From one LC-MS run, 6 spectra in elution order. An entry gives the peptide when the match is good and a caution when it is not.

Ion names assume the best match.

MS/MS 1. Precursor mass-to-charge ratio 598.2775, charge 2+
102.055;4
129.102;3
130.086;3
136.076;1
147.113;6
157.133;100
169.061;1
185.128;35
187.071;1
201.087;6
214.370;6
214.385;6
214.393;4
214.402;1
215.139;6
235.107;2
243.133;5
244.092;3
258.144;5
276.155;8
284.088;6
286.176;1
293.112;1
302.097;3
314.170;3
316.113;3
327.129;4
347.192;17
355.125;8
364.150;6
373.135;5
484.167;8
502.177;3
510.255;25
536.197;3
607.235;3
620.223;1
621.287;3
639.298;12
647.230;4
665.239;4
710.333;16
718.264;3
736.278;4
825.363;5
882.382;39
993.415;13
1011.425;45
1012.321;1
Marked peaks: no ion series assigned
Candidates, best first: unknown

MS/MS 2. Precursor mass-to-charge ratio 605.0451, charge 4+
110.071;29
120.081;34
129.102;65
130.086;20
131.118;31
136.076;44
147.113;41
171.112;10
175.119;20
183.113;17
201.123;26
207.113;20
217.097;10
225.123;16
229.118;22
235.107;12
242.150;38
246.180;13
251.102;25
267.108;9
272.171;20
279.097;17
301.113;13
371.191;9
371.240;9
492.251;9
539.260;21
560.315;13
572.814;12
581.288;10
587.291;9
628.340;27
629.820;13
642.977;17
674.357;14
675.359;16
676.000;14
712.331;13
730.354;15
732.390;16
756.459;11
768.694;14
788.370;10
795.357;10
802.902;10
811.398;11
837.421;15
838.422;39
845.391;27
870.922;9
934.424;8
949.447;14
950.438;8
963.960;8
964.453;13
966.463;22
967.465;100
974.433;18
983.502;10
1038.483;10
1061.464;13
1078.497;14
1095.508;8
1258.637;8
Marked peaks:
- y1, 147.113
- y2, 246.180
- y7, 732.390
- y11(2+), 581.288
- y12, 1258.637
- y12(2+), 629.820
- y16(2+), 802.902
- y19(2+), 963.960
- y19(3+), 642.977
- y20(3+), 676.000
- y21(3+), 730.354
- y22(3+), 768.694
- b2, 229.118
- y1-H2O, 129.102
- y1-NH3, 130.086
- b5-H2O, 587.291
- a2, 201.123
- AAV internal, 242.150
- imm H, 110.071
- imm Y, 136.076
Candidates, best first: {"IDYVNAHGTSTPAN(+0.98)DKNETAAVK": "85%", "anything else": "15%"}
Theoretical neutral mass: 2416.1506 Da; Bond coverage: 10 of 22; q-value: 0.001; Stretches of unproven order: N5-H7, G8-T11, A13-K16, N17-A21

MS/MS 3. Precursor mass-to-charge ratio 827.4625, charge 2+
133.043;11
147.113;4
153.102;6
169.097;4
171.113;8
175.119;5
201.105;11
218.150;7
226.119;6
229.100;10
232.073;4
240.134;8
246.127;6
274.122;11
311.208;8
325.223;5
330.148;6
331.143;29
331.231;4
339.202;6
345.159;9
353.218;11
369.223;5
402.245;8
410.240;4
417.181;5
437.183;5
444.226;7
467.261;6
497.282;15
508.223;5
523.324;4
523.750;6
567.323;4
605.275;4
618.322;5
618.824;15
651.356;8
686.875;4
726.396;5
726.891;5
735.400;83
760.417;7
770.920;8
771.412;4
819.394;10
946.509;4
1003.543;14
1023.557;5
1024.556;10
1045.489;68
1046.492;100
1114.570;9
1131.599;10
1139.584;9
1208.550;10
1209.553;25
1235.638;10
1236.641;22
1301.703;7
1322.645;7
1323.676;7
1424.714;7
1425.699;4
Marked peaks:
- y1, 147.113
- y2, 218.150
- y3, 331.231
- y7, 760.417
- y10, 1003.543
- y11, 1131.599
- y13, 1301.703
- y13(2+), 651.356
- y14(2+), 686.875
- y15(2+), 735.400
- y16(2+), 770.920
- b4, 353.218
- b5, 410.240
- b6, 523.324
- y11-NH3, 1114.570
- y15-H2O(2+), 726.396
- y15-NH3(2+), 726.891
- a4, 325.223
- PAG internal, 226.119
- APA internal, 240.134
- PAGI internal, 339.202
- PAGIQ internal, 467.261
Candidates, best first: {"LAPAGIQGSVGKDD(+14.02)IAK": "40%", "LAPAGIQGSVGKD(+14.02)DIAK": "40%", "LAPAGIQGSVGK(+14.02)DDIAK": "10%"}
Too few site-determining ions to place the modification firmly.

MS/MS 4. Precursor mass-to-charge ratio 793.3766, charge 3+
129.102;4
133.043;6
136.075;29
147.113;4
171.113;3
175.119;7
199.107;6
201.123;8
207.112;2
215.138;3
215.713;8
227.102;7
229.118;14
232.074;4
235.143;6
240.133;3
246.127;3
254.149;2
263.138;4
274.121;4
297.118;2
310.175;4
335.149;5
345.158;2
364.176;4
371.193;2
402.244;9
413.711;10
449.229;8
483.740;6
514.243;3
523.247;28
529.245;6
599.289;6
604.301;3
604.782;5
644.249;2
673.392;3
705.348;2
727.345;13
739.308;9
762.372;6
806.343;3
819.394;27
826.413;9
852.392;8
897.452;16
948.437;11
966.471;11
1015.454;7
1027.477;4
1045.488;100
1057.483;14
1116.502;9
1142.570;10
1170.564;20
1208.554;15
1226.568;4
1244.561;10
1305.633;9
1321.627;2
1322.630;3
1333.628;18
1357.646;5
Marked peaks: no ion series assigned
Candidates, best first: no reliable match

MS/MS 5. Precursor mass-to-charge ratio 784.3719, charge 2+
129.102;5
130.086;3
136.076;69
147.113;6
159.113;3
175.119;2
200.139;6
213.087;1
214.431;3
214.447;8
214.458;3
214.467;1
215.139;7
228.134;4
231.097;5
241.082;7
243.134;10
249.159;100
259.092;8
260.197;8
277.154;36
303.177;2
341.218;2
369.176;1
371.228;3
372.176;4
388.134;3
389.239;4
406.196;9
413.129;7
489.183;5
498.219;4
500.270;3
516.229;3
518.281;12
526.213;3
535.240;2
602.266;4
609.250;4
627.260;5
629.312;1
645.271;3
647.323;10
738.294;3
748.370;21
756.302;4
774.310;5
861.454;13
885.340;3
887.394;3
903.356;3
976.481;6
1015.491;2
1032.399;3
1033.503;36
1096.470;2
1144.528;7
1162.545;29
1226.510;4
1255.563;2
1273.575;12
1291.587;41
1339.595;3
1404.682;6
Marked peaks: no ion series assigned
Candidates, best first: unassigned

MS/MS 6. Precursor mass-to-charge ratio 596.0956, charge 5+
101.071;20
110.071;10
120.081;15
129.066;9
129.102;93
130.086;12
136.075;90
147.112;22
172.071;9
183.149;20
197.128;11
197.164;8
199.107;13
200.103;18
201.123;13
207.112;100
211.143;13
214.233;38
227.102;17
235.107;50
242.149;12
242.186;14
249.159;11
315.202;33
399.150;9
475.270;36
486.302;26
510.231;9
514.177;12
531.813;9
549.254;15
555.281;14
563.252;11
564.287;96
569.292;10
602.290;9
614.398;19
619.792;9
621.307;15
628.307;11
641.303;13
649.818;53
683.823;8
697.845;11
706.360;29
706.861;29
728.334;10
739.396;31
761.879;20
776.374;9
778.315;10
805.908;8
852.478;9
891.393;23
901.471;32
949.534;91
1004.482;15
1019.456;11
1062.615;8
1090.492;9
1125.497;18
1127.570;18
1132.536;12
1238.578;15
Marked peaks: no ion series assigned
Candidates, best first: unknown

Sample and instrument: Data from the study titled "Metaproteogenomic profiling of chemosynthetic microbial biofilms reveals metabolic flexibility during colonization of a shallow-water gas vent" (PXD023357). The sample: organism: microbial mat metagenome (Epsilon- and Gammaproteobacteria); material: filamentous microbial biofilm; setting: shallow-water marine gas vent, about 3 m depth; extract: total protein, Laemmli buffer and urea, in-gel trypsin digest; method: label-free nanoLC-MS/MS, C18, Q Exactive HF, data-dependent acquisition. Proteolytic enzyme: trypsin.